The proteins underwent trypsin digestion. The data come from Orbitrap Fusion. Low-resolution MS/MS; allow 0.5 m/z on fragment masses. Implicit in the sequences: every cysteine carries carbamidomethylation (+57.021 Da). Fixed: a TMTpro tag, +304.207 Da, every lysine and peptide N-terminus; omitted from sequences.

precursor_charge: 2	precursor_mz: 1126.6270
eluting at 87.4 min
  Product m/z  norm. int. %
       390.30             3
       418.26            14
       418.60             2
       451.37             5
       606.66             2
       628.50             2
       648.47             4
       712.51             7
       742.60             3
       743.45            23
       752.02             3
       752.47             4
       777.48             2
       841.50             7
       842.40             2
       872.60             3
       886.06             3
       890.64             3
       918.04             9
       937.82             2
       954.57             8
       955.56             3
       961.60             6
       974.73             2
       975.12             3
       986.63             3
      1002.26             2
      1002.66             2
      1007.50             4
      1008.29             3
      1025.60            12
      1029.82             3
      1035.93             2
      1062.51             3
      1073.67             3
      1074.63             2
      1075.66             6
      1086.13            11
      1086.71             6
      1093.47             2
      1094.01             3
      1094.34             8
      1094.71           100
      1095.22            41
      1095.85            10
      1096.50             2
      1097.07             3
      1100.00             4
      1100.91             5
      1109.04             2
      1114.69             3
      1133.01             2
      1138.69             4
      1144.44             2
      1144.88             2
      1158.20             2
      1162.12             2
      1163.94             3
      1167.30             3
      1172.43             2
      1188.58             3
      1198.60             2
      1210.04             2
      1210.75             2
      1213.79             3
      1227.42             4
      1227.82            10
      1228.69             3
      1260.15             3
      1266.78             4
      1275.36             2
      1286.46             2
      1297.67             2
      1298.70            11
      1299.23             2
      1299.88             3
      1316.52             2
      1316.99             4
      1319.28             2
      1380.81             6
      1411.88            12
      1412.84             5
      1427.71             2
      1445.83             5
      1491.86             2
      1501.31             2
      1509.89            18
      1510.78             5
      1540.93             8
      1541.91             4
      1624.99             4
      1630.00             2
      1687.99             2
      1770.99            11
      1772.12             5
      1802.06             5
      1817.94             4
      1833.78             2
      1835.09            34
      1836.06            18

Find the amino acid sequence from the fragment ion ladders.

Precursor m/z 1126.6270 at 2+ works out to 2251.239 Da neutral mass.

Stepping through the y ions from the C-terminus, beginning from water plus a proton (19.018):
y1 451.37: +432.35 = K(+304.21)
y3 712.51: +261.14 = perhaps C(+57.02) + T, or F + N, or M(+15.99) + N (order unknown)
y4 841.50: +128.99 = E
y5 954.57: +113.07 = L/I
y6 1025.60: +71.03 = A
y7 1138.69: +113.09 = L/I
y8 1266.78: +128.09 = Q
y9 1380.81: +114.03 = N
y10 1509.89: +129.08 = E
y11 1624.99: +115.10 = D
y13 1835.09: +210.10 = perhaps L/I + P (order unknown)
Remaining mass between the last y ion and MH+: 417.16 = L/I with the terminal +304.21

b series, reading in from the N-terminus, initial value a proton (1.007):
b1 418.26: +417.25 = L/I with the terminal +304.21
b3 628.50: +210.24 = perhaps L/I + P (order unknown)
b4 743.45: +114.95 = D
b5 872.60: +129.15 = E
b6 986.63: +114.03 = N
b7 1114.69: +128.06 = Q
b8 1227.82: +113.13 = L/I
b9 1298.70: +70.88 = A
b10 1411.88: +113.18 = L/I
b11 1540.93: +129.05 = E
b12 1687.99: +147.06 = maybe F, or M(+15.99)
b13 1802.06: +114.07 = N
Whole peptide (MH+, less water) minus the last b ion: 432.18 = K(+304.21)

Reading, N- to C-terminus: L[210.24 Da]DENQLALE[147.06 Da]NK (unresolved stretches are given as masses). L = Leu or Ile.

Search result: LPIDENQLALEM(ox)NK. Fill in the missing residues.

210.24 = PI (calculated 210.137)
147.06 = M(ox) (calculated 147.035)
Total: 2251.238 Da calculated, 2251.239 Da from the precursor.

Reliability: 0.99
Peak labels: 451.37 is y1; 712.51 is y3; 841.50 is y4; 954.57 is y5; 1025.60 is y6; 1138.69 is y7; 1266.78 is y8; 1380.81 is y9; 1509.89 is y10; 1624.99 is y11; 1835.09 is y13; 918.04 is y13++; 418.26 is b1; 628.50 is b3; 743.45 is b4; 872.60 is b5; 986.63 is b6; 1114.69 is b7; 1227.82 is b8; 1298.70 is b9; 1411.88 is b10; 1540.93 is b11; 1687.99 is b12; 1802.06 is b13; 1491.86 is y10-H2O; 1210.75 is b8-NH3; 390.30 is a1; 1086.71 is a7; 842.40 is y4 isotope; 955.56 is y5 isotope; 1228.69 is b8 isotope; 1412.84 is b10 isotope; 1510.78 is y10 isotope; 1541.91 is b11 isotope; 1836.06 is y13 isotope